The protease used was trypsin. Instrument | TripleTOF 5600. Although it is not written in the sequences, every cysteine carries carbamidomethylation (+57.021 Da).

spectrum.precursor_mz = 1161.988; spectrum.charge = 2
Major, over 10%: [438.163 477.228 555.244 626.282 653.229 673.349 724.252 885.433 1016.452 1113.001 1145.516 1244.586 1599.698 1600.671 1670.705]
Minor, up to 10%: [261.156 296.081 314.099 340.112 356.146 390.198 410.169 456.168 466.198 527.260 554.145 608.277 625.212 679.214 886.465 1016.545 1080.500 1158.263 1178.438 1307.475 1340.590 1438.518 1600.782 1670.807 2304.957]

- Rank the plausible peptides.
  AAES[Phospho]DVAPEEVEMPDPVSENK
Certainty: 0.99

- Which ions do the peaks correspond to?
  261.16 (y2), 390.20 (y3), 477.23 (y4), 673.35 (y6), 885.43 (y8), 1016.45 (y9), 1145.52 (y10), 1244.59 (y11), 1599.70 (y14), 554.15 (b5), 653.23 (b6), 724.25 (b7), 1178.44 (b11), 1438.52 (b13), 456.17 (b5-H3PO4), 555.24 (b6-H3PO4), 626.28 (b7-H3PO4), 1080.50 (b11-H3PO4), 1340.59 (b13-H3PO4), 1113.00 (p-H3PO4 2+), 356.15 (int. PEE)